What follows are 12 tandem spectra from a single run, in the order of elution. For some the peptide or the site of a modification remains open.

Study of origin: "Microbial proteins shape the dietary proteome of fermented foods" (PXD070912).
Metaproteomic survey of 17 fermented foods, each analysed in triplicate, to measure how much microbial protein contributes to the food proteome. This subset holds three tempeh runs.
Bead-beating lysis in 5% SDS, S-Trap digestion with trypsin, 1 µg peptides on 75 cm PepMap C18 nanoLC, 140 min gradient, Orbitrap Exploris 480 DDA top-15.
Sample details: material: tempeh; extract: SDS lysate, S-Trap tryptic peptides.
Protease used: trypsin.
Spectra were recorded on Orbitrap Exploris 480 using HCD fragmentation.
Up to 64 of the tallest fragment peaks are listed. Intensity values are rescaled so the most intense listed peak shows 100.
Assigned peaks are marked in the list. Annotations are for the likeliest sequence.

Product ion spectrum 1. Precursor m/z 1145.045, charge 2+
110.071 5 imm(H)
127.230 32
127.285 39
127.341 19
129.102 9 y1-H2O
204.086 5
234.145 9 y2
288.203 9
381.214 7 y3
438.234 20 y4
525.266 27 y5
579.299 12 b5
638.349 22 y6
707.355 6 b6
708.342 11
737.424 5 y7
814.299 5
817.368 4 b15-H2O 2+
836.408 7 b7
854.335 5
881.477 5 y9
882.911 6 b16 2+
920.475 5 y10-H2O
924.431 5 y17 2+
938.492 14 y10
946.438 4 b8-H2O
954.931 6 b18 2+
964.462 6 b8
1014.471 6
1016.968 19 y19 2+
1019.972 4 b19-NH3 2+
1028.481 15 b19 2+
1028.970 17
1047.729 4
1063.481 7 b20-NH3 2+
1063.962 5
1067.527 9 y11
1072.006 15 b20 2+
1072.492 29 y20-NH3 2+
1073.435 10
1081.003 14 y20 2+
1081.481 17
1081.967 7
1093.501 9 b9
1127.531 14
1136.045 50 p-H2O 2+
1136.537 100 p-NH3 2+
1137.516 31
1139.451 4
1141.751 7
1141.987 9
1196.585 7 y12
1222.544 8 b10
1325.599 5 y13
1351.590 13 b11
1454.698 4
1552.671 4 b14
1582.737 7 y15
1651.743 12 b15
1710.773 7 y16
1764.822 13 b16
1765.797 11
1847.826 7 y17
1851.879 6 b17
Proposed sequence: KQGQHQQ(deam)QEEEGGSVLSGFSK [65%]; alternatively KQGQHQ(deam)QQEEEGGSVLSGFSK [25%]; alternatively KQGQHQQQ(deam)EEEGGSVLSGFSK [10%]
The site of the modification is ambiguous.

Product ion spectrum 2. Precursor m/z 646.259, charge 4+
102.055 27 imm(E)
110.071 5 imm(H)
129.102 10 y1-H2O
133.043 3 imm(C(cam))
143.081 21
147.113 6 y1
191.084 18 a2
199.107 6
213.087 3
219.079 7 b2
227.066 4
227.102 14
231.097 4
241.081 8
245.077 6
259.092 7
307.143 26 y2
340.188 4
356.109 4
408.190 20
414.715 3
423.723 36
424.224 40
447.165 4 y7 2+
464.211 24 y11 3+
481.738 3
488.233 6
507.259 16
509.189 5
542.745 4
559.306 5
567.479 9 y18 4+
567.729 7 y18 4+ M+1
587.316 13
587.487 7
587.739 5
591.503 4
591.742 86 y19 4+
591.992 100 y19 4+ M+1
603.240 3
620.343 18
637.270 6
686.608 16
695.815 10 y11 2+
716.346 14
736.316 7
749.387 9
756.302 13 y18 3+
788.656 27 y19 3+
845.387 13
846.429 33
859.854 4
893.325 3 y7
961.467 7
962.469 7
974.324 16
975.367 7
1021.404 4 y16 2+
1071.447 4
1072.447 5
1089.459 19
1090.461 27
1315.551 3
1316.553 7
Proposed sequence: SMPPQC(cam)SC(cam)EDIRLN(deam)SC(cam)HSDC(cam)K [40%]

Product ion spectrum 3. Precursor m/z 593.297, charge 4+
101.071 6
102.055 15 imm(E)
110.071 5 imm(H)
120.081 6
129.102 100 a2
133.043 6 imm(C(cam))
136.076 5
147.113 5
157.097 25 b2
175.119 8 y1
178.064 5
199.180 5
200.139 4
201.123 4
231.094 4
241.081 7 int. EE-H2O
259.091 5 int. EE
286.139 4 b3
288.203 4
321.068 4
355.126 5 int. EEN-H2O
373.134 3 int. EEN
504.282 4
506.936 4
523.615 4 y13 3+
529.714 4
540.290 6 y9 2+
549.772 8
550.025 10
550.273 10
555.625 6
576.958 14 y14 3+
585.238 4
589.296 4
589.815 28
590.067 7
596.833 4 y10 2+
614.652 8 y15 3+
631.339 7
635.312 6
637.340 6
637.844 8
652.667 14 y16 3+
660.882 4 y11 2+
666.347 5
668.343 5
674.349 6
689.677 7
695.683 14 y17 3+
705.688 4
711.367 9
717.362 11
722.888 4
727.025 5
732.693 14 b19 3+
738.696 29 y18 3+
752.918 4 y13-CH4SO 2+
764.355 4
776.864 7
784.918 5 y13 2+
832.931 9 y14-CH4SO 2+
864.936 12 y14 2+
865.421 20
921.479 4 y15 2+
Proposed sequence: GVEENIC(cam)TM(ox)KLHENIARPSR [99%]
Theoretical neutral mass: 2369.1580 Da
Cleavage: one end was not made by the enzyme

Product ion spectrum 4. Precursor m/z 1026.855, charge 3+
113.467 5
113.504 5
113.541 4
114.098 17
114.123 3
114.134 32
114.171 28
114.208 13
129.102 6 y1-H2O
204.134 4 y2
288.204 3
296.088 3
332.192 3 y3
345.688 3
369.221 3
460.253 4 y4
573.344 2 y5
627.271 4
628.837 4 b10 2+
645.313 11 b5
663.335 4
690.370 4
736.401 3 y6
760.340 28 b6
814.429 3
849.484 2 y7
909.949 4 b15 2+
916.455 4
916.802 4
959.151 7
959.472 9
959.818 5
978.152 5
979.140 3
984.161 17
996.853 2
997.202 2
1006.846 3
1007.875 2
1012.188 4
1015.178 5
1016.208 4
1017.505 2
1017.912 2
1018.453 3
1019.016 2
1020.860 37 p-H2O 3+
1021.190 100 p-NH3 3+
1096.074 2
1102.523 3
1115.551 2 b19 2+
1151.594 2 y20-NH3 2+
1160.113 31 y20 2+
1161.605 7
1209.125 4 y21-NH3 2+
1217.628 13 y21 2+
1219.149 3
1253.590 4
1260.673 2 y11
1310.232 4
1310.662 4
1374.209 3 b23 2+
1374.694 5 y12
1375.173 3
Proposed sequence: C(cam)TLNRN(deam)ALRRPSYTNGPQEIYIQQGK [90%]
Theoretical neutral mass: 3077.5465 Da

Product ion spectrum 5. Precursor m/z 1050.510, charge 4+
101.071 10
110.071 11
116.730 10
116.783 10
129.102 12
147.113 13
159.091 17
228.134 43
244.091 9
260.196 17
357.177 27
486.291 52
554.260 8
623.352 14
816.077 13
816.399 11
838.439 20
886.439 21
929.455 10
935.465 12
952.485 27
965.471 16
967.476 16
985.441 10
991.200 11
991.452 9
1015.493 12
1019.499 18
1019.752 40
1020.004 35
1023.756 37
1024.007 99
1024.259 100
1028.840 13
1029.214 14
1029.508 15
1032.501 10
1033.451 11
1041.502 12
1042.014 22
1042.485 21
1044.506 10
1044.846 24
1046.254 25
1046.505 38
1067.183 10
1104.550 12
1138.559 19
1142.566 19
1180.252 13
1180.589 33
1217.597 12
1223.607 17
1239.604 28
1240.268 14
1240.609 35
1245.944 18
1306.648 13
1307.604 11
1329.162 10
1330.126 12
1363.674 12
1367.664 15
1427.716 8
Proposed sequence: no confident match

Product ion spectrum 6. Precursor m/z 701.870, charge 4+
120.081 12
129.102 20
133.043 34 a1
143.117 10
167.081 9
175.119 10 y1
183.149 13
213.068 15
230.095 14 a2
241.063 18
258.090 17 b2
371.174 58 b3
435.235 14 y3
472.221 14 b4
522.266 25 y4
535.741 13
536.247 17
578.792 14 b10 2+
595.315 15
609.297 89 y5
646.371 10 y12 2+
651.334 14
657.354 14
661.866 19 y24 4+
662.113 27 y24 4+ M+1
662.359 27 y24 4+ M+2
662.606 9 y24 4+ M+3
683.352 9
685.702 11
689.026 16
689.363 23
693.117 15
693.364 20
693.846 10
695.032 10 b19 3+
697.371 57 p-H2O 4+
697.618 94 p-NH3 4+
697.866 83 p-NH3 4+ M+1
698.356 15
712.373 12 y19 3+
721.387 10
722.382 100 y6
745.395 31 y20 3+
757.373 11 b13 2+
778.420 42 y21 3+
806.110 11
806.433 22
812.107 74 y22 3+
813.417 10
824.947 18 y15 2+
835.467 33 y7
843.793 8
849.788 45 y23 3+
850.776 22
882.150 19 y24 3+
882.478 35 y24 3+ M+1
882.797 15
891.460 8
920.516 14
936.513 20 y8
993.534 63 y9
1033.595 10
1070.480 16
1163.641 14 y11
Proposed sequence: C(cam)PLTVVQSRN(deam)ELDKGIGTIISSPYR [60%]; alternatively C(cam)PLTVVQSR(cit)NELDKGIGTIISSPYR [30%]; alternatively C(cam)PLTVVQ(deam)SRNELDKGIGTIISSPYR [10%]
The site of the modification is ambiguous.

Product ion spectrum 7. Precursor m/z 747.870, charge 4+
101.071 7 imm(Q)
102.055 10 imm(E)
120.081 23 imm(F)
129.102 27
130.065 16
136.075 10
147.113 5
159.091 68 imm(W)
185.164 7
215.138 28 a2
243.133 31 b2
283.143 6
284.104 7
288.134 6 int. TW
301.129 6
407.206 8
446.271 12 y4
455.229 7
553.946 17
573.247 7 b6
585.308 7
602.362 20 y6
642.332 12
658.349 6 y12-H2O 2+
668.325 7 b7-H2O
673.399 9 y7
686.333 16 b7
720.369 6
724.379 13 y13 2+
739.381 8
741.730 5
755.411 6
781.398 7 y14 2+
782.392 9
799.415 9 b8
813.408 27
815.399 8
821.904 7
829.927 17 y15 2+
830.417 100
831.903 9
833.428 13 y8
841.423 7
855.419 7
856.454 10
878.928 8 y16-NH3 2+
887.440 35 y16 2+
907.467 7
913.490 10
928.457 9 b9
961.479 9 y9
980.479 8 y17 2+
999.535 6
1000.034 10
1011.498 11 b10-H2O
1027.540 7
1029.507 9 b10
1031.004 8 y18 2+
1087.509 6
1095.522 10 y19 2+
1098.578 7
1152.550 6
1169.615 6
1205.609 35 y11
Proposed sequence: IESEGGLIETWN(deam)PNNKPFQC(cam)AGVALSR [45%]; alternatively IESEGGLIETWNPN(deam)NKPFQC(cam)AGVALSR [45%]
The site of the modification is ambiguous.

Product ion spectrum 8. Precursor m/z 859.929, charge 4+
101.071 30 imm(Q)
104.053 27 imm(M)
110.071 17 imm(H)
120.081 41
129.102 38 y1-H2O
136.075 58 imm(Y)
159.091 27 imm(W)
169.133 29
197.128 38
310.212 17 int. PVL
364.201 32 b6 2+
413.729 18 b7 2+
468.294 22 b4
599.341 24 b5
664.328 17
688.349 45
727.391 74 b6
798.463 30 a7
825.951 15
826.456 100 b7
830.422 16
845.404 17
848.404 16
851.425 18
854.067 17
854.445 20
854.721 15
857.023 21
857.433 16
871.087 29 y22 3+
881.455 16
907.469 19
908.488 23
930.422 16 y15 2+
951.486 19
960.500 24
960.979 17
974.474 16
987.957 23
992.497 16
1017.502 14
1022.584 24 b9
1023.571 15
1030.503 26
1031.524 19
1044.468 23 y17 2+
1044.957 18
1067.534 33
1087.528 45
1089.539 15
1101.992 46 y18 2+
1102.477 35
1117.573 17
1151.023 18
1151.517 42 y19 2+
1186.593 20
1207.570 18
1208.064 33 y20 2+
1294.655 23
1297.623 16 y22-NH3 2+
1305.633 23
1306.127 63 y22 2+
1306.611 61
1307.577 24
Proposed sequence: RTPLMQVPVLVDLN(deam)GN(deam)HLWVNC(cam)EQHYSSK [40%]; alternatively RTPLMQVPVLVDLN(deam)GNHLWVN(deam)C(cam)EQHYSSK [25%]; alternatively RTPLMQVPVLVDLN(deam)GNHLWVNC(cam)EQ(deam)HYSSK [10%]
The site of the modification is ambiguous.

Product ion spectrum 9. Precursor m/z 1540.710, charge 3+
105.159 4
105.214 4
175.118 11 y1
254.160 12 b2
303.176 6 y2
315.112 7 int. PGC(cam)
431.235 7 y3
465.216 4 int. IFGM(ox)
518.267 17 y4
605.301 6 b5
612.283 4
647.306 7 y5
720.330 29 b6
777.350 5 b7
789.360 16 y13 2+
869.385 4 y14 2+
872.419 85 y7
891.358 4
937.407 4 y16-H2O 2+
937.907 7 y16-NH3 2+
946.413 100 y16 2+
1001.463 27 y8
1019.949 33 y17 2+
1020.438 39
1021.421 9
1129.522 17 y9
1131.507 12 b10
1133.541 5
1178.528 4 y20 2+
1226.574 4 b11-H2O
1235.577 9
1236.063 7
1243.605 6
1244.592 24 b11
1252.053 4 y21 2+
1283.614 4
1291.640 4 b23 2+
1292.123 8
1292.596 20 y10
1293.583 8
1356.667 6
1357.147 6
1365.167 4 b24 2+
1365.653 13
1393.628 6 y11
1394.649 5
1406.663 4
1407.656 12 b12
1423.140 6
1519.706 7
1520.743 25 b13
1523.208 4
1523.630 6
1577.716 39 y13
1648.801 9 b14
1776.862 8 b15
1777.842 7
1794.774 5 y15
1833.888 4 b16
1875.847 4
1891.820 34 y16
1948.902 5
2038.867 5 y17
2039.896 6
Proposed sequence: RPSYTN(deam)GPQEIYIQQGNGIFGM(ox)IFPGC(cam)PSTYQEPQESQQR [99%]
Theoretical neutral mass: 4619.1122 Da

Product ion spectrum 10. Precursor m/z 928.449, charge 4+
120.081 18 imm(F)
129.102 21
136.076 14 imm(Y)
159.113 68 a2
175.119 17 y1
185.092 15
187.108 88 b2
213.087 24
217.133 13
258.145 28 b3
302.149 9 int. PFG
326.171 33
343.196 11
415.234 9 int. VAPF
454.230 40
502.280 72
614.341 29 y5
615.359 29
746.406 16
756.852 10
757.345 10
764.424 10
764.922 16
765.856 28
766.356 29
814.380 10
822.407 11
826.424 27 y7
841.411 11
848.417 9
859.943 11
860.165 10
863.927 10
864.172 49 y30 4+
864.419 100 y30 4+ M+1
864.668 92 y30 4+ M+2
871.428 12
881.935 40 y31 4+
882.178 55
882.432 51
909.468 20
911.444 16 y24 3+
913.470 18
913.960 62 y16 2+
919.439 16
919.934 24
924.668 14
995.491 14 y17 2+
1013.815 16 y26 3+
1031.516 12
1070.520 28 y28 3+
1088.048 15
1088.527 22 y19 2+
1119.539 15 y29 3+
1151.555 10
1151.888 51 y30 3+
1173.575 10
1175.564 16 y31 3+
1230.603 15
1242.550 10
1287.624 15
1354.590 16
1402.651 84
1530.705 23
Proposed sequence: SVAPFGLC(cam)FNSNKIN(deam)AYPSVDLVM(ox)DKPN(deam)GPVWR [45%]; alternatively SVAPFGLC(cam)FNSN(deam)KINAYPSVDLVM(ox)DKPN(deam)GPVWR [15%]; alternatively SVAPFGLC(cam)FN(deam)SNKINAYPSVDLVM(ox)DKPN(deam)GPVWR [15%]; alternatively SVAPFGLC(cam)FNSNKINAYPSVDLVM(ox)DKPN(deam)GPVWR via the M+1 peak [5%]

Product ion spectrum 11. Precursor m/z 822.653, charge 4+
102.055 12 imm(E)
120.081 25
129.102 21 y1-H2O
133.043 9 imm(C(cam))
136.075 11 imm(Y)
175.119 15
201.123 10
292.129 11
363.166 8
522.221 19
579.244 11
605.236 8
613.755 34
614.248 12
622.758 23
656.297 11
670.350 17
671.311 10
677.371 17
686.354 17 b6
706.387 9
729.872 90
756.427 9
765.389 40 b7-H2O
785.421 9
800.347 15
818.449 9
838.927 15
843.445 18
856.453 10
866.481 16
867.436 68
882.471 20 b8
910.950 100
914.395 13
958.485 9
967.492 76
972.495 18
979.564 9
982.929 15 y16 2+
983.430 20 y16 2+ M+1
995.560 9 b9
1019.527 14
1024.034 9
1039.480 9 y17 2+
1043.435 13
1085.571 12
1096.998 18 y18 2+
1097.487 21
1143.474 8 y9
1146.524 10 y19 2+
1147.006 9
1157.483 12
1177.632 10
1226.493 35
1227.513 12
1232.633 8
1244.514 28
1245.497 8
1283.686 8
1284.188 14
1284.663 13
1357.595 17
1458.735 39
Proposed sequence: TPLM(ox)QVPVLVDLN(deam)GNHLWVNC(cam)EQQYSSK via the M+1 peak [60%]; alternatively TPLM(ox)QVPVLVDLNGN(deam)HLWVNC(cam)EQQYSSK via the M+1 peak [10%]

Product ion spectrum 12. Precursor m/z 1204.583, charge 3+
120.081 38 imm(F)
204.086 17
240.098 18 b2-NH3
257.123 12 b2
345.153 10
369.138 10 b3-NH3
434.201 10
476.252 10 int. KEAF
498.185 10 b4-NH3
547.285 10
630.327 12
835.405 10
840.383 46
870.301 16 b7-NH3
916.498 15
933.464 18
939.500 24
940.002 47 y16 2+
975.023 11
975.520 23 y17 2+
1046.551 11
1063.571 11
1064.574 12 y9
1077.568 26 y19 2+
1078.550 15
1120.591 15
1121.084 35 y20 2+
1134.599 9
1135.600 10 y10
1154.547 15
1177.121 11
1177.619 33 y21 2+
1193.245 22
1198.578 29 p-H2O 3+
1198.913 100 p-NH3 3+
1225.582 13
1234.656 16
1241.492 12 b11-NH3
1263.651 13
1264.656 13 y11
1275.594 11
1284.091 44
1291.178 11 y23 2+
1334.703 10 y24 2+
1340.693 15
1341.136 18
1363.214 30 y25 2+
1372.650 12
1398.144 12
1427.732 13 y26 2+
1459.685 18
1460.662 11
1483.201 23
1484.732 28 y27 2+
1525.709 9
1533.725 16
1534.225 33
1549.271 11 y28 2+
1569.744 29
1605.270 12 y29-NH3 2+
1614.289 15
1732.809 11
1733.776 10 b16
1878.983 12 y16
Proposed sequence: QQEEENEGSNILSGFAPEFLKEAFGVN(deam)MQIVR [25%]; alternatively QQEEENEGSNILSGFAPEFLKEAFGVNMQ(deam)IVR [25%]
The site of the modification is ambiguous.